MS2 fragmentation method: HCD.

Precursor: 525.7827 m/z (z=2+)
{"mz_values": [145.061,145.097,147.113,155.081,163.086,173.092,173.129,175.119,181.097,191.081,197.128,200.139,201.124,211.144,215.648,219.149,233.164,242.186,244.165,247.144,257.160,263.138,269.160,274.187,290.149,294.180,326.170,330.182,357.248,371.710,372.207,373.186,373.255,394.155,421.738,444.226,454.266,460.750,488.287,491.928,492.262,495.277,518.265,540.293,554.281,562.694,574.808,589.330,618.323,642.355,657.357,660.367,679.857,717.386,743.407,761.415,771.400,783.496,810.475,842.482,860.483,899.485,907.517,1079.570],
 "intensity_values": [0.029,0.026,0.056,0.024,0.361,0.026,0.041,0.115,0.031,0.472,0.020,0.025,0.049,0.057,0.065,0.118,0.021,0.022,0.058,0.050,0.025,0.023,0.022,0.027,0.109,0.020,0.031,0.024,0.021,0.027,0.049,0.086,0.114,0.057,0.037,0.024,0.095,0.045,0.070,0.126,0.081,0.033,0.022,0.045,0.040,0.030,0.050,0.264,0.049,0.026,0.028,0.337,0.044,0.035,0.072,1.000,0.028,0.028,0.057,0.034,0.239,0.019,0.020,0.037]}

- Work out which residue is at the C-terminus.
  The residue is arginine (R).

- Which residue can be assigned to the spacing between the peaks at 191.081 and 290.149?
  The peaks are 99.068 apart, matching valine (V) with residue mass 99.068.

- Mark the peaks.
  y7+ at 761.415; b1+ at 191.081; a1+ at 163.086; y6+ at 660.367; y5+ at 589.330; y8+ at 860.483; y1+ at 175.119; y3+ at 373.255; b2+ at 290.149; b3-H2O+ at 373.186; y7-H2O+ at 743.407; y4+ at 488.287; internal VT at 201.124; y7-H2O++ at 372.207; internal VT-CO at 173.129; y8-H2O++ at 421.738; y2+ at 274.187; y6-H2O+ at 642.355; internal TA-CO at 145.097; internal TA at 173.092; y2-NH3+ at 257.160; internal TA-H2O at 155.081; b4-H2O+ at 444.226

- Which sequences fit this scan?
  [Carbamyl]-FVTATDVVR, 99%

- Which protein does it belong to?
  Plastin-2 (LCP1, P13796), residues 349 to 357.

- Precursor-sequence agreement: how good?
  We calculate m/z 525.7826, so the error is +0.3 ppm.

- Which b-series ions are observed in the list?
  b1 and b2.